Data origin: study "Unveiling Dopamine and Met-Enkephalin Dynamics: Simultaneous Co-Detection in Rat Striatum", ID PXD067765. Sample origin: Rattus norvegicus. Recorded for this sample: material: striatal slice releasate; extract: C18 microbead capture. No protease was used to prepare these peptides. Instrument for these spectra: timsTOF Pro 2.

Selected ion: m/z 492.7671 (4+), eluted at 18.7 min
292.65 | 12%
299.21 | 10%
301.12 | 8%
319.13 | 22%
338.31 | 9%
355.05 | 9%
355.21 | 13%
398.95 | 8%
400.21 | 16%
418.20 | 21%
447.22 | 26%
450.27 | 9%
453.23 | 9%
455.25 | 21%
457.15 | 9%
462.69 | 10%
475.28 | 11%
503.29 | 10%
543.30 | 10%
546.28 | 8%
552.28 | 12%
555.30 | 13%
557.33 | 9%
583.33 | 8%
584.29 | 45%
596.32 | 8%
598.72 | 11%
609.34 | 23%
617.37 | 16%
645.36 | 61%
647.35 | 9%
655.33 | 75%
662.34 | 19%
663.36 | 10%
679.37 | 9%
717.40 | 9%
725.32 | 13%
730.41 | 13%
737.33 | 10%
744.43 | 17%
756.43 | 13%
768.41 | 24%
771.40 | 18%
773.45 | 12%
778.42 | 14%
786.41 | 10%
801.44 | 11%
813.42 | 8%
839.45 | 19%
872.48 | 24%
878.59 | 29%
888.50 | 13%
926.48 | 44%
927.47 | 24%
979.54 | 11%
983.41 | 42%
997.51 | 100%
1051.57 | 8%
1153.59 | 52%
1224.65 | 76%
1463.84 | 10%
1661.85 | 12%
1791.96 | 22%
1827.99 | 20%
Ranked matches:
  AAFQKVVAGVASALAHKYH (confident, 99%)
Modified residues: none
Chemical formula: C91H142N26O23
Calculated monoisotopic mass: 1967.0741 Da
Mass error: -17.7 ppm
Measured neutral mass: 1967.039 Da
Order not shown by the fragments: F3-Q4, Y18-H19
Peak labels:
997.51	y9
1224.65	y12
655.33	y5
645.36	b6
1153.59	y11
584.29	y4
926.48	y8
447.22	y3
872.48	b9
927.47	y8 iso1
768.41	y6
609.34	y17³⁺
319.13	y2
455.25	y8-NH3²⁺
418.20	b4
839.45	y7
662.34	y13²⁺
744.43	b7
400.21	b4-H2O
617.37	a6
292.65	y4²⁺
1661.85	y16-NH3
979.54	y9-H2O
503.29	internal FQKV
546.28	b5